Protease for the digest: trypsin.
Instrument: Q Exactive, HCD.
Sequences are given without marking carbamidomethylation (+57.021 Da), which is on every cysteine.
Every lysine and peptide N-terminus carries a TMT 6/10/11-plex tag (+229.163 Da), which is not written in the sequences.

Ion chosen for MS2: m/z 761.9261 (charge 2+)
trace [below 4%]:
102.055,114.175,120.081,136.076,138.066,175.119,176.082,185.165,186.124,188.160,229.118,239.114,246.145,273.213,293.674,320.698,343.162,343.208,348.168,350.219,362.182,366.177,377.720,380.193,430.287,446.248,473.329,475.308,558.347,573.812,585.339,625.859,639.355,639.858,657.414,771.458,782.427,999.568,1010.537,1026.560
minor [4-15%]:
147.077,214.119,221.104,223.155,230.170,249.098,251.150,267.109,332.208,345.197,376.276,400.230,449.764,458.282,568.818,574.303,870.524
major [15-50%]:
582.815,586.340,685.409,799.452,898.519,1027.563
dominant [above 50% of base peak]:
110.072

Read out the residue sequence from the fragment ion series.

The precursor at m/z 761.9261 with charge 2+ has a neutral mass of 1521.838 Da.

Stepping through the b ions from the N-terminus, beginning from a proton (1.007):
b1 345.197: +344.190 = D with the terminal +229.16
b2 458.282: +113.085 = L/I
b3 586.340: +128.058 = Q
b4 685.409: +99.069 = V
b5 799.452: +114.043 = N
b6 898.519: +99.067 = V
b7 1027.563: +129.044 = E
What remains between the final b ion and the whole peptide (MH+, less water)? 477.27 = an unassigned stretch

These steps get as far as DLQVNVE[477.27 Da], leaving the gaps open. Each L may be isoleucine.

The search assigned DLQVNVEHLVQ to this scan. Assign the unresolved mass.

Gap 477.27 -> HLVQ (477.270)
The peptide's calculated mass is 1521.835 Da.

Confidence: high, 99%
Ions assigned: 102.055 imm(E), 110.072 imm(H), 147.077 y1, 186.124 int(VN-CO), 214.119 int(VN), 223.155 int(HL-CO), 229.118 y2-NH3, 230.170 whole tag, 239.114 int(EH-CO), 246.145 y2, 249.098 int(EH-H2O), 251.150 int(HL), 267.109 int(EH), 343.162 int(NVE), 345.197 b1, 348.168 int(VEH-H2O), 350.219 int(HLV), 362.182 int(EHL-H2O), 366.177 int(VEH), 380.193 int(EHL), 430.287 a2, 458.282 b2, 558.347 a3, 573.812 b8-H2O^2, 574.303 b8-NH3^2, 582.815 b8^2, 586.340 b3, 639.355 b9^2, 639.858 b9^2 iso1, 657.414 a4, 685.409 b4, 771.458 a5, 782.427 b5-NH3, 799.452 b5, 870.524 a6, 898.519 b6, 999.568 a7, 1010.537 b7-NH3, 1027.563 b7